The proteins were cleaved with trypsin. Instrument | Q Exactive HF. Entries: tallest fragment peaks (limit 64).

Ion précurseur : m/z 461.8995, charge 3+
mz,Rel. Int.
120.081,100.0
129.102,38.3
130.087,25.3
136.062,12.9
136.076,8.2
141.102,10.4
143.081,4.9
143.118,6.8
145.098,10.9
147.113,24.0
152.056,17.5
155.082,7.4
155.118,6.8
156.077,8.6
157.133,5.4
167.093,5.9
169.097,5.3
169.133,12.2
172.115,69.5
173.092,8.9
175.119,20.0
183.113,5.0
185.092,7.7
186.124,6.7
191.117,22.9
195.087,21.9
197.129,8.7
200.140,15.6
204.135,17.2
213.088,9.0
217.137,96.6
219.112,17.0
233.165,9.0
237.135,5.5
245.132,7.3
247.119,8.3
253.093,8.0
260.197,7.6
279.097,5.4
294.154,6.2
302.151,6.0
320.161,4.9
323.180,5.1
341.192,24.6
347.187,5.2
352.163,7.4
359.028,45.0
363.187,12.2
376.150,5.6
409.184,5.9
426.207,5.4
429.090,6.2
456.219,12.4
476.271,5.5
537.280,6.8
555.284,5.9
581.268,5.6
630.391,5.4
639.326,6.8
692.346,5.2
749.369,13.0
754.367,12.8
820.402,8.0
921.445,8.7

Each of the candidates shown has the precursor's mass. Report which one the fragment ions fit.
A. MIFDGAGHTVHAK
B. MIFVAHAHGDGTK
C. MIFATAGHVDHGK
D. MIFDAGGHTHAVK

Chosen: C (MIFATAGHVDHGK).

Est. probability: 0.99
Ions assigned: 120.081 = imm F, 129.102 = y1-H2O, 130.087 = y1-NH3, 147.113 = y1, 186.124 = y2-H2O, 204.135 = y2, 217.137 = a2, 245.132 = b2, 294.154 = int. GHV, 302.151 = int. FAT-H2O, 320.161 = int. FAT, 323.180 = y3-H2O, 341.192 = y3, 352.163 = int. HVD, 409.184 = int. GHVD, 456.219 = y4, 537.280 = y5-H2O, 555.284 = y5, 692.346 = b7, 749.369 = y7, 820.402 = y8, 921.445 = y9